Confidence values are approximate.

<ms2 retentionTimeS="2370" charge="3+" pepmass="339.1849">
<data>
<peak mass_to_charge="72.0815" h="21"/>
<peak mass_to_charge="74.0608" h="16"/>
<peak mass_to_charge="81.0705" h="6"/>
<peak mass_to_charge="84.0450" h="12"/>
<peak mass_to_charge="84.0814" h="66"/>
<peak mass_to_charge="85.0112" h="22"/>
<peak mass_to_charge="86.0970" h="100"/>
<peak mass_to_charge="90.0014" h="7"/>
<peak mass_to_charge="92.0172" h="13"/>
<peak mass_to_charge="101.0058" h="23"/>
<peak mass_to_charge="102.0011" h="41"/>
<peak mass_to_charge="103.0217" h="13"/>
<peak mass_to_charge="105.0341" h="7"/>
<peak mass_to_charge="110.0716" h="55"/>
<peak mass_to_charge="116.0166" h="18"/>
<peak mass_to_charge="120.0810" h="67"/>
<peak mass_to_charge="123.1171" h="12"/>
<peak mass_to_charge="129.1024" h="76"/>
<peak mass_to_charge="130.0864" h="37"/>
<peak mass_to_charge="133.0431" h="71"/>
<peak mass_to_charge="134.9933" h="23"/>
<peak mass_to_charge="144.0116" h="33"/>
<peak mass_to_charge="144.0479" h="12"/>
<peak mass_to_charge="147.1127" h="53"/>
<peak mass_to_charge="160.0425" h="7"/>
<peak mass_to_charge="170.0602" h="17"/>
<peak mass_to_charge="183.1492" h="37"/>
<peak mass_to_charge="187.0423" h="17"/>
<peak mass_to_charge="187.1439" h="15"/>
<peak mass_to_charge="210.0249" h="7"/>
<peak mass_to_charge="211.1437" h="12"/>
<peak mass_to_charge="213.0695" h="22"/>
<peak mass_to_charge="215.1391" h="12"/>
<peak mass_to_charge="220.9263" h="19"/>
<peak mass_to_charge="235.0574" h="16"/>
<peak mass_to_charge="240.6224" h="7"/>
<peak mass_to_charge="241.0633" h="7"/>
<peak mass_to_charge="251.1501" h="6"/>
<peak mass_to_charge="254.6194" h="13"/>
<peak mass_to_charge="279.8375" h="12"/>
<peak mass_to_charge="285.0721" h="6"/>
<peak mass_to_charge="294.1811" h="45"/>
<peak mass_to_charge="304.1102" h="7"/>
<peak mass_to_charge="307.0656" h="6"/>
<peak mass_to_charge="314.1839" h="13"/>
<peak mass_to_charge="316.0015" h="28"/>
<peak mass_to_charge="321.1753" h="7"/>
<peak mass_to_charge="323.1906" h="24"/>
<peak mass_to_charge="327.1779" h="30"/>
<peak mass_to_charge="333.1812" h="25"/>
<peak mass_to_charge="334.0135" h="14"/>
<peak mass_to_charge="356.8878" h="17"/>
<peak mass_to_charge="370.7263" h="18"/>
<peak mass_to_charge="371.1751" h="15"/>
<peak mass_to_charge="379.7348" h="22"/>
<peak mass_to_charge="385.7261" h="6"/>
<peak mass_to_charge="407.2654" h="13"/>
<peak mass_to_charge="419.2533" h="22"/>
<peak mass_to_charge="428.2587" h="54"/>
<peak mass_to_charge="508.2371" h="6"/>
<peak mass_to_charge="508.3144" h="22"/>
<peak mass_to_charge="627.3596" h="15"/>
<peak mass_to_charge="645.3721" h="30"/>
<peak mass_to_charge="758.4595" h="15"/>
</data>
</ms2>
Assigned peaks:
* 86.0970 = immonium L/I
* 129.1024 = y1-H2O
* 133.0431 = a1
* 120.0810 = immonium F
* 84.0814 = immonium K-NH3
* 110.0716 = immonium H
* 428.2587 = y7++
* 147.1127 = y1
* 294.1811 = y2
* 183.1492 = int(PL-CO)
* 130.0864 = y1-NH3
* 645.3721 = y5
* 333.1812 = p-H2O+++
* 323.1906 = y5++
* 419.2533 = y7-H2O++
* 379.7348 = y6++
* 508.3144 = y4
* 370.7263 = y6-H2O++
* 74.0608 = y1++
* 371.1751 = b3
* 187.1439 = int(TI-CO)
* 758.4595 = y6
* 627.3596 = y5-H2O
* 407.2654 = y3
* 314.1839 = y5-H2O++
* 254.6194 = b4++
* 211.1437 = int(PL)
* 215.1391 = int(TI)
* 251.1501 = int(LH)
* 508.2371 = b4
Match: C[+57.0215]PLHTIFK
Est. probability: 99%
Could also be: none
Elemental formula: C47H74N12O11S | Monoisotopic mass: 1014.5321 Da | Precursor error: +0.8 ppm | Explained intensity: 65% | Cleavages seen: 7 of 7 | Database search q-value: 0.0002 | Protein match: 6-phosphofructo-2-kinase/fructose-2,6-bisphosphatase 2 (PFKFB2, O60825) | Protein's organism: Homo sapiens | Measured neutral mass: 1014.533 Da | Residues whose order the peaks leave open: none

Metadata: The sample material stems from Homo sapiens. Sample details: strain: HEK293T; material: cells; genotype: FLAG-KAP1 overexpression. Protease for the digest: trypsin. Instrument: Q Exactive (fragmentation by HCD).